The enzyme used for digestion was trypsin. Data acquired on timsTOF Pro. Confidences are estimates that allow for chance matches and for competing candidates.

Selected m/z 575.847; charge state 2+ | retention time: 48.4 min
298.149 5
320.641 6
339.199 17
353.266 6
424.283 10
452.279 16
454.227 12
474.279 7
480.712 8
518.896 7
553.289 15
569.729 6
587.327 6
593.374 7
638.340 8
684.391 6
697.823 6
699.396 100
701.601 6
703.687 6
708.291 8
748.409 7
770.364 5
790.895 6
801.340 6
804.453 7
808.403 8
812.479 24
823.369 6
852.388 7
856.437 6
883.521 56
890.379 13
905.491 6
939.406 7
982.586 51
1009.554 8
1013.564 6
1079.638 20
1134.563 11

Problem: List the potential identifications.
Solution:
1. APVAIPAGVEVK | 0.99

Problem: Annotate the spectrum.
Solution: 339.20 -> b4 | 452.28 -> b5 | 454.23 -> internal-PAGVE | 474.28 -> y4 | 553.29 -> internal-PAGVEV | 699.40 -> y7 | 812.48 -> y8 | 883.52 -> y9 | 905.49 -> b10 | 982.59 -> y10 | 1079.64 -> y11

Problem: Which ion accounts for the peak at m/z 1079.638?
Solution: Ion y11 is the peak at m/z 1079.638: the last 11 residues (PVAIPAGVEVK), charge 1+.

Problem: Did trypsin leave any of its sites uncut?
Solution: It has none.

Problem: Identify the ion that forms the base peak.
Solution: m/z 699.396: y7, the last 7 residues (PAGVEVK), charge 1+.